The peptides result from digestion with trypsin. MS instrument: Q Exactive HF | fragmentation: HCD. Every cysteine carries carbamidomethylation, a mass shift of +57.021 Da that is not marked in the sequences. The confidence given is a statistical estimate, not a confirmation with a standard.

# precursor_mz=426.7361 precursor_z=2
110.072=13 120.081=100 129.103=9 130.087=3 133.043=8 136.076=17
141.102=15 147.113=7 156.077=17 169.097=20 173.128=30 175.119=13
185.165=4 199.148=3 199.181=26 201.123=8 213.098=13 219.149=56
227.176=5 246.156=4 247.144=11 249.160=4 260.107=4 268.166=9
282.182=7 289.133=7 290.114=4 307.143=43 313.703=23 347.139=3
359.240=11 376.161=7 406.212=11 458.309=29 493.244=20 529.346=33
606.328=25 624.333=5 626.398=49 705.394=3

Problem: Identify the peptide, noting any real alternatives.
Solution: FVISVCK (near certain, 99%)

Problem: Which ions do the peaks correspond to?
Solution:
  120.081 imm. F
  129.103 y1-18
  130.087 y1-17
  133.043 imm. C(cam)
  147.113 y1
  173.128 internal-IS-28
  201.123 internal-IS
  219.149 a2
  247.144 b2
  260.107 internal-VC
  289.133 y2-18
  290.114 y2-17
  307.143 y2
  347.139 internal-SVC
  406.212 y3
  493.244 y4
  606.328 y5
  705.394 y6

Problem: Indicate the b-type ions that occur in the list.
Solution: b2.